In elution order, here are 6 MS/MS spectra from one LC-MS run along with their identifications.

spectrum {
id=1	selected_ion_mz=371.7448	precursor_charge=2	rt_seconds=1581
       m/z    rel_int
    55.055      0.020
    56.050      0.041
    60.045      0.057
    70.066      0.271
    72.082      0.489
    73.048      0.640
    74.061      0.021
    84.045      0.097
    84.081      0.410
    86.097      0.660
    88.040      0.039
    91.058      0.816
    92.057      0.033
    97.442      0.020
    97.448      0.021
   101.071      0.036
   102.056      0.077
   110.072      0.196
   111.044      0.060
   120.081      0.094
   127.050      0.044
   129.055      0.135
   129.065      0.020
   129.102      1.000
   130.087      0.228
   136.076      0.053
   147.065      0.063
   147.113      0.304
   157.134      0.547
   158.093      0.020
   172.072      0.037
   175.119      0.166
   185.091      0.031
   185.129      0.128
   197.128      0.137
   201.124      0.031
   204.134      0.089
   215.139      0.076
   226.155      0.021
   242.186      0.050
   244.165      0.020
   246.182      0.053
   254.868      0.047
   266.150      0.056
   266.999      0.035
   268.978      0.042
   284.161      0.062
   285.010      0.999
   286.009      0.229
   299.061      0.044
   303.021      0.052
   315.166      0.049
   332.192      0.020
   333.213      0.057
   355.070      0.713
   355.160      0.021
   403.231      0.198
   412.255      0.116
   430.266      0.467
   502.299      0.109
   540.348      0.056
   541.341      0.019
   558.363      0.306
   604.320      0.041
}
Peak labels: S immonium at 60.05 | P immonium at 70.07 | V immonium at 72.08 | K-NH3 immonium at 84.08 | L/I immonium at 86.10 | y1-H2O at 129.10 | y1-NH3 at 130.09 | y1 at 147.11 | a2 at 157.13 | b2 at 185.13 | b4-NH3^2+ at 197.13 | y2 at 246.18 | internal PSV-H2O at 266.15 | internal PSV at 284.16 | y3 at 333.21 | y4-H2O at 412.26 | y4 at 430.27 | y5-H2O at 540.35 | y5 at 558.36
Match: ALKPSVK
Posterior probability: 98%
Next best: nothing close

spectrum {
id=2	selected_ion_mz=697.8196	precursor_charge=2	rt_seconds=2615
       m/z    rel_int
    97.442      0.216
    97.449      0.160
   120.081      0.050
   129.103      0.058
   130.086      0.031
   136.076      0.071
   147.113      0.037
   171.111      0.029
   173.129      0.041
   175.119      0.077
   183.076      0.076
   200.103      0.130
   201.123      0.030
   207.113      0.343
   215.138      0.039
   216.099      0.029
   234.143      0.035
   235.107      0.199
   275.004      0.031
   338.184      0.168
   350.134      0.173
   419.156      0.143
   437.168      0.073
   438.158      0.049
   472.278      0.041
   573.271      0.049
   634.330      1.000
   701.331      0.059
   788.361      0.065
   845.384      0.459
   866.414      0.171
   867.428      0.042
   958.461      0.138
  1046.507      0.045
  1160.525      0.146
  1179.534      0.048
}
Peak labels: F immonium at 120.08 | internal LG at 171.11 | internal SL-CO at 173.13 | y1 at 175.12 | internal SL at 201.12 | a2 at 207.11 | internal SQ at 216.10 | b2 at 235.11 | b3 at 350.13 | b4-H2O at 419.16 | b4 at 437.17 | y5 at 573.27 | y6 at 701.33 | y7 at 788.36 | y8 at 845.38 | y9 at 958.46 | y11 at 1160.53
Match: SFDSLGSQSSHSR
Posterior probability: 99%
Next best: nothing close

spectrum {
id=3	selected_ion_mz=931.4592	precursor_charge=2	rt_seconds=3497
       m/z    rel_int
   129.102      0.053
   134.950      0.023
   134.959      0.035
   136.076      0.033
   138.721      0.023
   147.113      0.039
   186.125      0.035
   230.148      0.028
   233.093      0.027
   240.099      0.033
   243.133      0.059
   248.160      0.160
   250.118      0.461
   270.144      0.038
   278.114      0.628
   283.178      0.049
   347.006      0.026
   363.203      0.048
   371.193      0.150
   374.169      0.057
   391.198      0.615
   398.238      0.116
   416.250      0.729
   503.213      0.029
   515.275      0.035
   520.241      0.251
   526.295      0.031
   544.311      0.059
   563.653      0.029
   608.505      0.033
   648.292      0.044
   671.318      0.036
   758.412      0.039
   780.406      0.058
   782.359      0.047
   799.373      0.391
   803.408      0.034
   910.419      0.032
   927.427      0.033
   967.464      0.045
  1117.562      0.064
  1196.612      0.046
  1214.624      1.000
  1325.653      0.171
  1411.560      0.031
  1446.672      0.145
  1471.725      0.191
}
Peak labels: y1-H2O at 129.10 | Y immonium at 136.08 | y1 at 147.11 | internal GK at 186.13 | y2-H2O at 230.15 | internal LE at 243.13 | y2 at 248.16 | a2 at 250.12 | internal PAT at 270.14 | b2 at 278.11 | internal PGK at 283.18 | a3 at 363.20 | internal LEQ at 371.19 | b3-NH3 at 374.17 | b3 at 391.20 | y4-H2O at 398.24 | y4 at 416.25 | b4-NH3 at 503.21 | b4 at 520.24 | y5-H2O at 526.30 | y5 at 544.31 | b5 at 648.29 | internal PGKEC(cam)V at 671.32 | b14-NH3^2+ at 799.37 | y7 at 803.41 | y10 at 1117.56 | y11-H2O at 1196.61 | y11 at 1214.62 | y12-NH3 at 1325.65 | b12 at 1446.67 | y13 at 1471.73
Match: NYLEQPGKEC(cam)VQPATK
Posterior probability: 99%
Next best: nothing close

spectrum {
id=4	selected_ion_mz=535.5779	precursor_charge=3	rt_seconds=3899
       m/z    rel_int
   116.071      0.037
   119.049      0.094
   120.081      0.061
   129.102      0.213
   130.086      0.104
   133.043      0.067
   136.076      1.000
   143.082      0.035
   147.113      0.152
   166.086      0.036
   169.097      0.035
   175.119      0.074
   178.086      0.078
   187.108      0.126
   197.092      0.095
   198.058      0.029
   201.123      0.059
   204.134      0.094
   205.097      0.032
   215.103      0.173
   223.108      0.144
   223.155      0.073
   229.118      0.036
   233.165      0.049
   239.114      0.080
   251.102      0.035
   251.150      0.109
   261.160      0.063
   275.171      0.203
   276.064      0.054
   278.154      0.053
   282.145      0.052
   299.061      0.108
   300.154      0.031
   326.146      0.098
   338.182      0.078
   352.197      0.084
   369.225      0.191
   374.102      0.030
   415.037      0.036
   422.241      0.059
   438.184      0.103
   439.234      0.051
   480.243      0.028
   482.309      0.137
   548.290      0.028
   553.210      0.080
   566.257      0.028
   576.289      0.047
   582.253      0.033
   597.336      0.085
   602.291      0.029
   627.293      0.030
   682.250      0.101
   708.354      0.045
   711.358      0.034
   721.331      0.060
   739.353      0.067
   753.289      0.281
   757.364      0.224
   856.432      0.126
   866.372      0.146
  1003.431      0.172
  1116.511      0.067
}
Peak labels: y1-H2O at 129.10 | y1-NH3 at 130.09 | C(cam) immonium at 133.04 | Y immonium at 136.08 | y1 at 147.11 | a2 at 223.11 | internal HL-CO at 223.16 | internal TH at 239.11 | b2 at 251.10 | internal HL at 251.15 | internal DC(cam) at 276.06 | y2 at 278.15 | internal STH at 326.15 | internal THL at 352.20 | y3 at 438.18 | y4 at 553.21 | b5 at 602.29 | y10^2+ at 627.29 | y5 at 682.25 | a6 at 711.36 | y12^2+ at 721.33 | b6 at 739.35 | y6 at 753.29 | y7 at 866.37 | y8 at 1003.43 | y9 at 1116.51
Match: YSTHLHLAEDC(cam)MK
Posterior probability: 99%
Next best: nothing close

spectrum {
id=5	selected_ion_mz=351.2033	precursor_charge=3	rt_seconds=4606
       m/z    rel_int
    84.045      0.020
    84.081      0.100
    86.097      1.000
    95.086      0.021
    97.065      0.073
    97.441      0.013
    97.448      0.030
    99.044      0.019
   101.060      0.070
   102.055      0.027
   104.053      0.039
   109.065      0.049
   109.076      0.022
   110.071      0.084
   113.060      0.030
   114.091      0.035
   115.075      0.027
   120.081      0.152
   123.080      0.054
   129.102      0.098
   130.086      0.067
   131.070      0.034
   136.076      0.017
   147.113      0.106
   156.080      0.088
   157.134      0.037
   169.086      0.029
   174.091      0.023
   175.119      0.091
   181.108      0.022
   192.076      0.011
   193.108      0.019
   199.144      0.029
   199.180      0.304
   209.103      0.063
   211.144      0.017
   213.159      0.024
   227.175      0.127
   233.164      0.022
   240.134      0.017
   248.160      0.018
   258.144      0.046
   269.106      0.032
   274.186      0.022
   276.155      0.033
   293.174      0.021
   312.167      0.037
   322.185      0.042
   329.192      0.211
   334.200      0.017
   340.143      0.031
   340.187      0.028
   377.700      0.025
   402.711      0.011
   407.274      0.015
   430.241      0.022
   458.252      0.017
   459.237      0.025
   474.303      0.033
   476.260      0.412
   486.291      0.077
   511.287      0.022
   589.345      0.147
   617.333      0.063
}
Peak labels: E-H2O immonium at 84.05 | K-NH3 immonium at 84.08 | L/I immonium at 86.10 | E immonium at 102.06 | M immonium at 104.05 | H immonium at 110.07 | y1-H2O at 129.10 | y1-NH3 at 130.09 | y1 at 147.11 | internal AH-CO at 181.11 | a2 at 199.18 | internal AH at 209.10 | internal PL at 211.14 | b2 at 227.18 | y2-H2O at 258.14 | internal HM at 269.11 | y2 at 276.16 | internal LAH at 322.19 | internal AHM at 340.14 | internal PLE at 340.19 | y6^2+ at 377.70 | y4 at 486.29 | y5 at 617.33
Match: LLAHMPLEK
Posterior probability: 99%
Next best: nothing close

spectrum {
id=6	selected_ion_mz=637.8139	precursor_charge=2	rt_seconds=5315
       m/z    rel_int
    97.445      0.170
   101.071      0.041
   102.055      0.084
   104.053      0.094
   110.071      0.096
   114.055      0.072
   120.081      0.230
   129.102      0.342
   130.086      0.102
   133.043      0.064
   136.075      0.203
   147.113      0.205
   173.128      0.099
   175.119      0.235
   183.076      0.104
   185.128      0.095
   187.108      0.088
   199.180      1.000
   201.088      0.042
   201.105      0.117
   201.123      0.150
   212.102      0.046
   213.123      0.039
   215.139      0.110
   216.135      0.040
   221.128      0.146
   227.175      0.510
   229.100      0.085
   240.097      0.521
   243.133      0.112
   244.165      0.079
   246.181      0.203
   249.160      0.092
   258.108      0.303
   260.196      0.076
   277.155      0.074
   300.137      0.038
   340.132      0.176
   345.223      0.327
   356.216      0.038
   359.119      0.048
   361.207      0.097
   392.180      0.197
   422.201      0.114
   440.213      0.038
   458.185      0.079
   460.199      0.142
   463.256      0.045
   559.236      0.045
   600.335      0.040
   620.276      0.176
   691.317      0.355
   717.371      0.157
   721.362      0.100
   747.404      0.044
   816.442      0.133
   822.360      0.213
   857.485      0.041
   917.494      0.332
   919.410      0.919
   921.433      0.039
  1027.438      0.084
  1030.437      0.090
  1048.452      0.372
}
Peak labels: E immonium at 102.06 | M immonium at 104.05 | C(cam) immonium at 133.04 | y1 at 175.12 | a2 at 199.18 | internal PM-CO at 201.11 | internal IE-CO at 215.14 | b2 at 227.18 | internal PM at 229.10 | internal IE at 243.13 | internal PMA at 300.14 | y3 at 345.22 | b3 at 356.22 | y5 at 620.28 | y6 at 691.32 | y7 at 822.36 | y8 at 919.41 | y9-H2O at 1030.44 | y9 at 1048.45
Match: IIEPMAC(cam)DGLR
Posterior probability: 99%
Next best: nothing close

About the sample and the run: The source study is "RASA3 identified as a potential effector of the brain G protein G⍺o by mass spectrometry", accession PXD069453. The specimen is from Mus musculus. Recorded for this sample: material: whole brain lysate immunoprecipitate; treatment: anti-Gαo IP, GDP; dose: 100 µM nucleotide; extract: gel plug in-gel tryptic digest. Enzyme: trypsin. The fragmentation method was HCD, and the measurements were made on Q Exactive Plus.